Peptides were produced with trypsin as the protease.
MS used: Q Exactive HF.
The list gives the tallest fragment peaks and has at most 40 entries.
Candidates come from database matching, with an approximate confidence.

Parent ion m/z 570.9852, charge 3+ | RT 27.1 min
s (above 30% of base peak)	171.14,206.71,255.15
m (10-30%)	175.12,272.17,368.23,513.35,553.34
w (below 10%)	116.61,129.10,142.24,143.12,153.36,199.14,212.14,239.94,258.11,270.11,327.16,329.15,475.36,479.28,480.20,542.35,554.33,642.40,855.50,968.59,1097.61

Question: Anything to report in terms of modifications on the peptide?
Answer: No, nothing to report.

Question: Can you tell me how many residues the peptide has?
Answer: Length: 15 residues.

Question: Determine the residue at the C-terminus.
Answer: Arginine [R].

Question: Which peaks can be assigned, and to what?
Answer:
175.12  y1
199.14  b2
513.35  y4
642.40  y5
855.50  y7
968.59  y8

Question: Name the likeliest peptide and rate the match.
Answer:
- VVGTEQELNVEPIKR - 99%

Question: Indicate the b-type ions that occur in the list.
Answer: b2.

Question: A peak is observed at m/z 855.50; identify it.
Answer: m/z: 855.50 | Ion: y7 | Description: the last 7 residues (NVEPIKR), charge 1+

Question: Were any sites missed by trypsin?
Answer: 1, namely after K14.

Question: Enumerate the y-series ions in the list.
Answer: y1, y4, y5, y7 and y8.